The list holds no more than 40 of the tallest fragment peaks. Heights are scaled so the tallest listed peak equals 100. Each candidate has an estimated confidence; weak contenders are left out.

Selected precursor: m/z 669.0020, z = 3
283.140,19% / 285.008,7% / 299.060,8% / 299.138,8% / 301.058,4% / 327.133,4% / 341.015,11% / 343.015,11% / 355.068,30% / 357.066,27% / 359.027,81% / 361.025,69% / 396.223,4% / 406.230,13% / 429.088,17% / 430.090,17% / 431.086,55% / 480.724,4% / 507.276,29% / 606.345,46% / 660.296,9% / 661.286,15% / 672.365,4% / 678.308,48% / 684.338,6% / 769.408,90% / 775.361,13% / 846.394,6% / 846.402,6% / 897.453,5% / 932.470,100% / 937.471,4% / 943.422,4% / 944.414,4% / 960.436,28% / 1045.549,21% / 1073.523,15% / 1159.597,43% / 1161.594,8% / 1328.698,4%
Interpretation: ITDFSNPANIYYVTTASK (prob. 0.99)
Molecular formula: C91H137N21O30; Precursor error: +0.1 ppm; Intensity explained: 57%; From protein: Uncharacterized lipoprotein YddW, UPF0748 family (SAMN05444388_102369, A0A1M5J3A6); Protein positions: 443-460; Species: Flavobacterium johnsoniae; Precursor neutral mass: 2003.984 Da; Residues whose order the peaks leave open: I1-N6, T15-K18
Fragment matches:
406.230: y4
507.276: y5 +T
606.345: y6 +V
769.408: y7 +Y
932.470: y8 +Y
1045.549: y9 +I
1159.597: y10 +N
678.308: b6
775.361: b7 +P
846.402: b8 +A
960.436: b9 +N
1073.523: b10 +I
660.296: b6-H2O
661.286: b6-NH3
943.422: b9-NH3
283.140: int NPA
299.138: int YY-CO
327.133: int YY
396.223: int PANI

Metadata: Organism: Flavobacterium johnsoniae. Conditions of this sample: strain: CJ1827 (streptomycin-resistant derivative of ATCC 17061); material: cell lysate; medium: Casitone Yeast Extract (CYE); extract: anti-GFP co-immunoprecipitation after DSSO cross-linking. The protease here was trypsin. Recorded on Q Exactive Plus. Peaks come from MaxQuant's processed lists, in which most multiply charged fragments are given as 1+.